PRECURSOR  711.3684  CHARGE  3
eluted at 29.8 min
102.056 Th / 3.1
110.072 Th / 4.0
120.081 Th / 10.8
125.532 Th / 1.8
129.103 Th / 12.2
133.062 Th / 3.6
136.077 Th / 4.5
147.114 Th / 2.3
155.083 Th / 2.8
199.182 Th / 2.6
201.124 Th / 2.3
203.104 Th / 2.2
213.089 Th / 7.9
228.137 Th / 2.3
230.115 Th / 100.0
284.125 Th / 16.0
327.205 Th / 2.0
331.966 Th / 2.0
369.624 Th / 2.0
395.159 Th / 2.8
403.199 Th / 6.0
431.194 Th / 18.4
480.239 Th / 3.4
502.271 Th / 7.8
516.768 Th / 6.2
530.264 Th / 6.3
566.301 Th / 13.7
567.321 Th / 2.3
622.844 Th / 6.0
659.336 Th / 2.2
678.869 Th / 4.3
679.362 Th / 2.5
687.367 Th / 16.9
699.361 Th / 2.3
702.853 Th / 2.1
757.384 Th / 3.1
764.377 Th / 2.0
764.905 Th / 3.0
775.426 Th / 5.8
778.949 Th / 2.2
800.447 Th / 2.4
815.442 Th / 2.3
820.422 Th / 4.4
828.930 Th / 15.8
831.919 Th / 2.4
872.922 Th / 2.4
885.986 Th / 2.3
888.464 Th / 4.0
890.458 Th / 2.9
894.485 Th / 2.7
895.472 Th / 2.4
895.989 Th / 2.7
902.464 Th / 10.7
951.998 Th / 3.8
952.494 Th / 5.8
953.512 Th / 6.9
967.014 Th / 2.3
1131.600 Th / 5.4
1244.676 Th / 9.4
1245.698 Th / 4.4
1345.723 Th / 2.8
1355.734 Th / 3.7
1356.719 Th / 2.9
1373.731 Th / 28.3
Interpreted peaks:
* 133.062 = y(1) +N
* 230.115 = y(2) +P
* 895.472 = y(16)++
* 480.239 = b(4)
* 775.426 = b(7) +PVV
* 516.768 = b(9)++ +EQ
* 1131.600 = b(10) +V
* 566.301 = b(10)++
* 1244.676 = b(11) +L
* 622.844 = b(11)++
* 1373.731 = b(12) +E
* 687.367 = b(12)++
* 828.930 = b(15)++ +PGE
* 902.464 = b(16)++ +F
* 951.998 = b(17)++ +V
* 213.089 = y(2)-NH3
* 659.336 = b(6)-NH3
* 1355.734 = b(12)-H2O
* 1356.719 = b(12)-NH3
* 820.422 = b(15)-NH3++
* 102.056 = a(1)
* 1345.723 = a(12)
* 155.083 = internal-PG
* 228.137 = internal-QV
* 284.125 = internal-EPG
* 431.194 = internal-PGEF
* 530.264 = internal-PGEFV
* 110.072 = Imm-H
* 120.081 = Imm-F
* 952.494 = b(17)++ isotope
Hits: {"EGRHPVVEQVLEPGEFVPN": 0.99}
Mods: none
Monoisotopic mass: 2131.0698 Da
Matched intensity: 74%
Cleavages seen: 11 of 18

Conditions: Species: Desulfofundulus sp. TPOSR. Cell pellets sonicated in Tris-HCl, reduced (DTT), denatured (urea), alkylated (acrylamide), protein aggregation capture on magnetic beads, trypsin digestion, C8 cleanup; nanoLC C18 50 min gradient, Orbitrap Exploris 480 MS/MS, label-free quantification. Sample conditions: strain: TPOSR (DSM 110707); genome: GCF_011393055.1; material: cells; time: mid-exponential phase. Protease: trypsin. Fragment spectra were generated by HCD and measured on Orbitrap Exploris 480.